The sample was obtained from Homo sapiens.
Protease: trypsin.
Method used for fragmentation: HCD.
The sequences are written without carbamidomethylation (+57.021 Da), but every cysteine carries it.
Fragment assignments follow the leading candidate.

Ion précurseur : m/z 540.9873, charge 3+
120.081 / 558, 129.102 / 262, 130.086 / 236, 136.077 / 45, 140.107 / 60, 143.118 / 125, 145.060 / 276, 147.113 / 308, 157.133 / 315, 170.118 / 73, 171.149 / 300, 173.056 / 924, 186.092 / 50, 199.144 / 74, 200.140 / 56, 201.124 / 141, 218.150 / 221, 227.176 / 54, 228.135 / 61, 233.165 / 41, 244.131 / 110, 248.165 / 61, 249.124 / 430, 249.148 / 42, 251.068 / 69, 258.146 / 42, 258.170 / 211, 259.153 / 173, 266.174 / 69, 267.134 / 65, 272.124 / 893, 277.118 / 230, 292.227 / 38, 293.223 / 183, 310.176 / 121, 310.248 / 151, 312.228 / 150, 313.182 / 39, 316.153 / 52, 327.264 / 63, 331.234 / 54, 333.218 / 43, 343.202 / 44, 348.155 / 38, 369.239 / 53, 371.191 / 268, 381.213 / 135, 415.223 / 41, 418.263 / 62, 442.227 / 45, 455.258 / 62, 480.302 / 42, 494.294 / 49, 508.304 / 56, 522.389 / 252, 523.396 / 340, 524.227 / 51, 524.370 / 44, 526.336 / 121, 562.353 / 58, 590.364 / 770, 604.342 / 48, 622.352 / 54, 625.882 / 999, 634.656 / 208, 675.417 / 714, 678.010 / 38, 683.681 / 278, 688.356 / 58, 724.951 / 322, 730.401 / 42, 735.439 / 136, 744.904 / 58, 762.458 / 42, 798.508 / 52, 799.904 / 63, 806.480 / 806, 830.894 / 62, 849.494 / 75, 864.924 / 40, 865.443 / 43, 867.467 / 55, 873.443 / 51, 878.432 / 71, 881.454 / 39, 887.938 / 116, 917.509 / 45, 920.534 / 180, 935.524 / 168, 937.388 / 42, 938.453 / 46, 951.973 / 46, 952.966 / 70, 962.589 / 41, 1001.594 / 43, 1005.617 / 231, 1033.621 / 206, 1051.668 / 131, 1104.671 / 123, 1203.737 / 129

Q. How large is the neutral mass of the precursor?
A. By the relation M = (m/z − 1.00728) × 3, M is 1619.940 Da.

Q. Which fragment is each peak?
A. 147.113 is y1 +K, 218.150 is y2 +A, 331.234 is y3 +L, 418.263 is y4 +S, 798.508 is y8, 1051.668 is y10 +PR, 526.336 is y10²⁺, 590.364 is y12²⁺ +GA, 625.882 is y13²⁺ +A, 675.417 is y14²⁺ +V, 724.951 is y15²⁺ +V, 173.056 is b1 +[Carbamyl]-E, 272.124 is b2 +V, 371.191 is b3 +V, 442.227 is b4 +A, 129.102 is y1-H2O, 130.086 is y1-NH3, 200.140 is y2-H2O, 201.124 is y2-NH3, 145.060 is a1, 244.131 is a2, 171.149 is int VV-CO, 199.144 is int VV, 227.176 is int LL, 228.135 is int VAG

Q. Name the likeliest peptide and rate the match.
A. [Carbamyl]-EVVAGAPRPGLLSLAK - secure, 99%
Further peaks fit a co-eluting peptide: FEALQLSFK/2 at m/z 541.80, with 277.118 is b2, 348.155 is b3, 381.213 is y3, 494.294 is y4, 622.352 is y5, 735.439 is y6, 806.480 is y7, 935.524 is y8